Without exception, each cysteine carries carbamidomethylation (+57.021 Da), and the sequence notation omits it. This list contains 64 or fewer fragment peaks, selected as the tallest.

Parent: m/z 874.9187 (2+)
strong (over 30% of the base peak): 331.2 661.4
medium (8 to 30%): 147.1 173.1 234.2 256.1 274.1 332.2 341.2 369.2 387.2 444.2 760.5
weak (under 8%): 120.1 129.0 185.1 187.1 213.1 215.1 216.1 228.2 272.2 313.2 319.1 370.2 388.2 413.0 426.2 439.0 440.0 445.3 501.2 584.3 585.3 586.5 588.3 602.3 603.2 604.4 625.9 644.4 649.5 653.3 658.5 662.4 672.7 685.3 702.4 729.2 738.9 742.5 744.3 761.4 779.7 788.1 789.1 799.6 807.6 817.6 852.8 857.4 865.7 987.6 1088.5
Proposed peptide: (carb)-ETLGGTCLNVGCIPSK
Estimated probability: 90%
Next best: none in contention
PTMs: carbamylation on the N-terminus
Calculated monoisotopic mass: 1747.8233 Da
Error: -0.3 ppm
Intensity explained: 67%
Cleavages seen: 12 of 15
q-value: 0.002
Measured neutral mass: 1747.823 Da
Annotation: y3 at 331.2; y6 at 661.4; b2 at 274.1; b2-H2O at 256.1; b4 or y4 at 444.2; b3-H2O at 369.2; y7 at 760.5; b1 at 173.1; b3 at 387.2; y2 at 234.2; y1 at 147.1; y9 at 987.6; y3-H2O at 313.2; y6 isotope at 662.4; b6-H2O at 584.3; y5 at 604.4; b6 at 602.3; b10 at 1088.5; y7 isotope at 761.4; y2-H2O at 216.1; b7-H2O at 744.3; b5 at 501.2; b3-H2O isotope at 370.2; b3 isotope at 388.2

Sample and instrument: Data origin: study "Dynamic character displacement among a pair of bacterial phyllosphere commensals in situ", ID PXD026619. The study's record names Rhizobium sp. Leaf68 and Sphingomonas sp. Leaf257. Proteins were proteolysed with trypsin. Mass spectrometer: Orbitrap Fusion. Fragmentation method: HCD. Fragment tolerance: 0.5 m/z.